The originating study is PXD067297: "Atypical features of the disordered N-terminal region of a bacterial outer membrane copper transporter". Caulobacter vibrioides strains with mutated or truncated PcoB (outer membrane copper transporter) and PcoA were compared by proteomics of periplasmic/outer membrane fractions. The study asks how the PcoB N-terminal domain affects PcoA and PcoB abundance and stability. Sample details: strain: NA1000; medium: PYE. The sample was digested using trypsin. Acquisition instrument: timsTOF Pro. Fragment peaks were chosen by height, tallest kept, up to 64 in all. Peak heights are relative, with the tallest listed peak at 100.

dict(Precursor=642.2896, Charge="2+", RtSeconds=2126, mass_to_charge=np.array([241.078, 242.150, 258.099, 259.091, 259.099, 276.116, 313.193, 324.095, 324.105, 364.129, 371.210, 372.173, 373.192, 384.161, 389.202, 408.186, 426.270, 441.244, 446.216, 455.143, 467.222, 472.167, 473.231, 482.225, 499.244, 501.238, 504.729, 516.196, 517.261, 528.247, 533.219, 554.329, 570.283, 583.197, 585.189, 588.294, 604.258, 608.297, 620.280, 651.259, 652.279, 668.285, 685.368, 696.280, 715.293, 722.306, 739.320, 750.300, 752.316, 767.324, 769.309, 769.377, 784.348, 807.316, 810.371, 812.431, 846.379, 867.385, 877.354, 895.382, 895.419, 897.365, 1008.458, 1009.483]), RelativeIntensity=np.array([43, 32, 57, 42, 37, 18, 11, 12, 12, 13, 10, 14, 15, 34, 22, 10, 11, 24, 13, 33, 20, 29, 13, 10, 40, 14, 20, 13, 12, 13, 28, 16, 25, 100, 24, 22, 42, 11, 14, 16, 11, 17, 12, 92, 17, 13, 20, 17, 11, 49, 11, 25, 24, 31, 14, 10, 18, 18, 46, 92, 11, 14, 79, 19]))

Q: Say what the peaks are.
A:
242.150 internal QL
259.091 y2-NH3
276.116 y2
324.105 b2
372.173 y3-NH3
373.192 internal MQL
389.202 y3
426.270 internal LAQI
441.244 internal QLAQ
455.143 b3
499.244 y4-H2O
517.261 y4
533.219 internal C[Carbamidomethyl]MQL
570.283 y5-H2O
583.197 b4
588.294 y5
668.285 a5
696.280 b5
739.320 a6
750.300 b6-NH3
767.324 b6
812.431 y7-NH3
867.385 a7
877.354 b7-H2O
895.382 b7
1008.458 b8

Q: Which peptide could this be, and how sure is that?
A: {"YC[Carbamidomethyl]MQLAQIQE": 0.99}

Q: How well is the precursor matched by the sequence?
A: The m/z should be 642.2916 in theory, so the error is -3.1 ppm.

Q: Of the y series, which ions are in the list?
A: y2, y3, y4 and y5.